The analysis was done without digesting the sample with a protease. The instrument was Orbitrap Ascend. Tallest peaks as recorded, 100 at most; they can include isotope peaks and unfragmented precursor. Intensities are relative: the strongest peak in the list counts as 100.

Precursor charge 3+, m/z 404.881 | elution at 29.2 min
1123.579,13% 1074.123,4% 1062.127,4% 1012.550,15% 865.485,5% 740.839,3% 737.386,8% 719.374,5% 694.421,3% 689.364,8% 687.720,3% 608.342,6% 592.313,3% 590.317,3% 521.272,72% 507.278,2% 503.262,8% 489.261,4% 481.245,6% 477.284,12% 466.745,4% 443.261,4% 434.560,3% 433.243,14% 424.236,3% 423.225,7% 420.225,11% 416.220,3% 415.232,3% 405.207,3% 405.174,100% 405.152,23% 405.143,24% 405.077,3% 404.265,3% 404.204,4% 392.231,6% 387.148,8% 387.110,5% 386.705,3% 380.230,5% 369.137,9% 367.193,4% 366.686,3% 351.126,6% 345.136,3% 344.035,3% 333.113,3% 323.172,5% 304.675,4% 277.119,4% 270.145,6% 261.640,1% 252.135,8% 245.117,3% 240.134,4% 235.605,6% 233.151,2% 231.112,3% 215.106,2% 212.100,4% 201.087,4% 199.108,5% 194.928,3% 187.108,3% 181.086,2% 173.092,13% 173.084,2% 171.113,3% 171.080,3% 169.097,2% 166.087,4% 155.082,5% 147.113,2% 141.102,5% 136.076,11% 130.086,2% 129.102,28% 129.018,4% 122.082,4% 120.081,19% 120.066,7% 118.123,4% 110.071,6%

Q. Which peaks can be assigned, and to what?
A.
immonium F	120.081
y(1)	166.087
a(2)	173.092
b(2)	201.087
y(2)-H2O	277.119
y(5)++	304.675
b(7)-H2O++	386.705
y(3)	423.225
y(7)-H2O++	424.236
y(7)++	433.243
internal KEGK	443.261
y(5)	608.342
y(6)-H2O	719.374
y(6)	737.386
y(7)	865.485
y(8)	1012.550
y(9)-H2O	1123.579

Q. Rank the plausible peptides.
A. AEFKEGKKEF
Reliability: high
Next best: nothing close

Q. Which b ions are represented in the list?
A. b2.